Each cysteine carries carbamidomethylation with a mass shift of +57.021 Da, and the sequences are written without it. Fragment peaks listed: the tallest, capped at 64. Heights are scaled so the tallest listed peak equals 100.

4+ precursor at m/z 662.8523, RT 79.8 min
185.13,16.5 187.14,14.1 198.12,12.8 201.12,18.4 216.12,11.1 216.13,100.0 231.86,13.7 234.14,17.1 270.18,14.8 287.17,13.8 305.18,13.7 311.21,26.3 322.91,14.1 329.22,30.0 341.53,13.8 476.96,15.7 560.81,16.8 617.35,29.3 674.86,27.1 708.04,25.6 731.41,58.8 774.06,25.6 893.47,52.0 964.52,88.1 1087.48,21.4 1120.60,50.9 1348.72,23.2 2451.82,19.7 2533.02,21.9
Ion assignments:
internal IA 185.13
b2-H2O 198.12
b2 216.13
y2 234.14
internal IGV 270.18
y3-H2O 287.17
y3 305.18
b3-H2O 311.21
b3 329.22
y11²⁺ 560.81
y12²⁺ 617.35
y13²⁺ 674.86
y14²⁺ 731.41
y21³⁺ 774.06
y8 893.47
y9 964.52
y11 1120.60
y13 1348.72
Putative peptide: SKIAEYMNHLIDIGVAGFRIDASK (45%); or SKIAEYMNHLIDIGVAGFRLDASK (45%)
Precursor neutral mass: 2647.380 Da

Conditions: The sample derives from Homo sapiens. Sample conditions: material: urine; method: MStern blot, Q Exactive, 75 min gradient, DDA. Peptides were generated by digestion with trypsin. Fragmentation used: HCD.